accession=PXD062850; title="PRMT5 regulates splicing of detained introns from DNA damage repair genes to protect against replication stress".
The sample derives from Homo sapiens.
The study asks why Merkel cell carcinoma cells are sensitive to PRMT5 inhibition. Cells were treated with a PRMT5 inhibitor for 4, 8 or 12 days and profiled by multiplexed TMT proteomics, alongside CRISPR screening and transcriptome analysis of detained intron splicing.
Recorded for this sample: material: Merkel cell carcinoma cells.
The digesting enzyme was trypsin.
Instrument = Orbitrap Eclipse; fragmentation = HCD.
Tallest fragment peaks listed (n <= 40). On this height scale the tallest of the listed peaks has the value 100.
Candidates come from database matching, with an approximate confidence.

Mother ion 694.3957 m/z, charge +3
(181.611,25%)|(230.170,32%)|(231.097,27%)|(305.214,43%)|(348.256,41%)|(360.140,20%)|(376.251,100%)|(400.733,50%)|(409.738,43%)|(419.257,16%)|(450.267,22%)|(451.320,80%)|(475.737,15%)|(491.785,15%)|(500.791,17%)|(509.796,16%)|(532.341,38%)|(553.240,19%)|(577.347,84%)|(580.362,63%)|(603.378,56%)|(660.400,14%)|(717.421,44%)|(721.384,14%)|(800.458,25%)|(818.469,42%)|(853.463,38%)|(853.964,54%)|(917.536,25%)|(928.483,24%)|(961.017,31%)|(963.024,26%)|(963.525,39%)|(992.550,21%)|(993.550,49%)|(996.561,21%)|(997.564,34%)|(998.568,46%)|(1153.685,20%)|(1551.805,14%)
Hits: no reliable match
Neutral mass: 2080.165 Da